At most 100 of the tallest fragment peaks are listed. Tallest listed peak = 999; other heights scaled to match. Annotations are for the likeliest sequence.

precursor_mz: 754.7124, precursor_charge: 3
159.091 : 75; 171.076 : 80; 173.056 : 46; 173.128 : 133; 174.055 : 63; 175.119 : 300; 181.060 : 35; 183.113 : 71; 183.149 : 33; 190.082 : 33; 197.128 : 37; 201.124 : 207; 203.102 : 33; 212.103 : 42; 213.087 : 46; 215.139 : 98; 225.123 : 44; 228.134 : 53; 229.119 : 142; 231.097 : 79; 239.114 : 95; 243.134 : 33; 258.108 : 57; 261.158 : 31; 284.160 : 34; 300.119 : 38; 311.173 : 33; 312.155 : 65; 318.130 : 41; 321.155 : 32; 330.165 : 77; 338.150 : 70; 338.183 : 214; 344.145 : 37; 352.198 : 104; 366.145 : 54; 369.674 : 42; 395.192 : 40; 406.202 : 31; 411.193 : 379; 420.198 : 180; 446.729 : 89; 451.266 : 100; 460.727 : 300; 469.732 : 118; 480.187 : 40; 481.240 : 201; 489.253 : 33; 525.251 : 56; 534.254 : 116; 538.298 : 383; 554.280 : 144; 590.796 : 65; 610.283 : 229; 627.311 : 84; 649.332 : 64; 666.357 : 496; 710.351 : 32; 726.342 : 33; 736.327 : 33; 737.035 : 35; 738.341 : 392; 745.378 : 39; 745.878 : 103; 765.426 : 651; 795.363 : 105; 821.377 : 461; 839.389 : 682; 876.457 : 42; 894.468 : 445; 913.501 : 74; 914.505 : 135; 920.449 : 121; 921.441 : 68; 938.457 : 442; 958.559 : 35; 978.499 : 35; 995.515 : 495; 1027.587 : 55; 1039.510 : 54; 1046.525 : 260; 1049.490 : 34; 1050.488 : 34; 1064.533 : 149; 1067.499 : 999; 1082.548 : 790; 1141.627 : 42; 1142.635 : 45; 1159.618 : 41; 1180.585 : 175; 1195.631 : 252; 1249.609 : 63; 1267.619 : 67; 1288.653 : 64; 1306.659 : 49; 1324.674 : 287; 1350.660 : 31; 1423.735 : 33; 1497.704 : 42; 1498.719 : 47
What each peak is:
mz,ion
175.119,y1+ +R
338.183,y2+ +Y
451.266,y3+ +L
538.298,y4+ +S
666.357,y5+ +Q
765.426,y6+ +V
894.468,y7+ +E
995.515,y8+ +T
1082.548,y9+ +S
1195.631,y10+ +L
1324.674,y11+ +E
1423.735,y12+ +V
481.240,b4+
610.283,b5+ +E
738.341,b6+ +Q
839.389,b7+ +T
938.457,b8+ +V
1067.499,b9+ +E
1180.585,b10+ +L
1267.619,b11+ +S
1497.704,b13+ +TE
321.155,y2-NH3+
649.332,y5-NH3+
876.457,y7-H2O+
489.253,y8-H2O++
1064.533,y9-H2O+
1306.659,y11-H2O+
239.114,b2-H2O+
352.198,b3-H2O+
821.377,b7-H2O+
920.449,b8-H2O+
1049.490,b9-H2O+
1249.609,b11-H2O+
1350.660,b12-H2O+
710.351,a6+
1039.510,a9+
173.128,TV-CO internal
183.113,TV-H2O internal
197.128,LE[-18.0106]-CO internal
201.124,TV internal
203.102,TE-CO internal
213.087,TE-H2O internal
215.139,EL-CO internal
225.123,LE[-18.0106] internal
228.134,VQ internal
229.119,VE internal
231.097,TE internal
243.134,EL internal
258.108,EQ internal
300.119,STE-H2O internal
312.155,TVE-H2O internal
318.130,STE internal
330.165,TVE internal
1050.488,b9-H2O+ 13C
1498.719,b13+ 13C
Sequences that fit:
* QQLE[-18.0106]EQTVELSTEVQSLYR	40%
* QQLEE[-18.0106]QTVELSTEVQSLYR	40%
* QQLEEQT[-18.0106]VELSTEVQSLYR	5%
* something else	15%
The fragments leave the site open.
Observed mass: 2261.115 Da

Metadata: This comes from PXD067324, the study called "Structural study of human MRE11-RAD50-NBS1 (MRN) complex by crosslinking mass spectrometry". Sample origin: Homo sapiens. The sample: material: purified recombinant MRN complex with ATM and DNA; strain: Expi293F (expression host); treatment: BS3 crosslinking with 80 bp dsDNA, ATP and ATM; extract: in-gel trypsin digest. Digestion: trypsin. The data come from Orbitrap Exploris 480. Peaks come from MaxQuant's processed lists, in which most multiply charged fragments are given as 1+.